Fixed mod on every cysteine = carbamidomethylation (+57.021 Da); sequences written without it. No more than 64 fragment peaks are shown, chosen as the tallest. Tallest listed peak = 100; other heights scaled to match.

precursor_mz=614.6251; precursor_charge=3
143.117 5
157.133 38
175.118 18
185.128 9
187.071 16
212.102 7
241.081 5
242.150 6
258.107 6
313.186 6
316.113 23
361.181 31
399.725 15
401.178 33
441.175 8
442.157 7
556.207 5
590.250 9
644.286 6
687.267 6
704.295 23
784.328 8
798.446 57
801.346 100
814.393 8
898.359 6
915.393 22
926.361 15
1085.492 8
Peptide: AIQESDIGINPNNDGER - high
Modified residues: none | Molecular formula: C74H120N24O31 | Theoretical neutral mass: 1840.8551 Da | Mass error: -0.9 ppm | Backbone bonds with an ion: 11 of 16 | Source protein: Ribosome-recycling factor, chloroplastic (CHLRE_03g156050v5, A0A2K3DW10)
Interpreted peaks: y1 (175.118), y3 (361.181), y5 (590.250), y6 (704.295), y7 (801.346), y7^2 (401.178), y8 (915.393), y10 (1085.492), b2 (185.128), b3 (313.186), b6 (644.286), b8 (814.393), y6-17 (687.267), y8-17 (898.359), a2 (157.133), internal GE (187.071), internal NP (212.102), internal IQ (242.150), internal QE (258.107), internal PNND (441.175)

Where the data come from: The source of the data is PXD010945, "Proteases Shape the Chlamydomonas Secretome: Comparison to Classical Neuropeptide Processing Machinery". The sample material stems from Chlamydomonas reinhardtii. Soluble mating secretome separated by SDS-PAGE, gel slices in-gel digested with trypsin; nanoUPLC C18 reversed-phase, 3-35% acetonitrile gradient, Orbitrap Fusion DDA; Mascot search. Recorded for this sample: material: soluble secretome of mating gametes; extract: SDS-PAGE gel slice, tryptic digest. Proteins were proteolysed with trypsin. Data acquired on Orbitrap Fusion.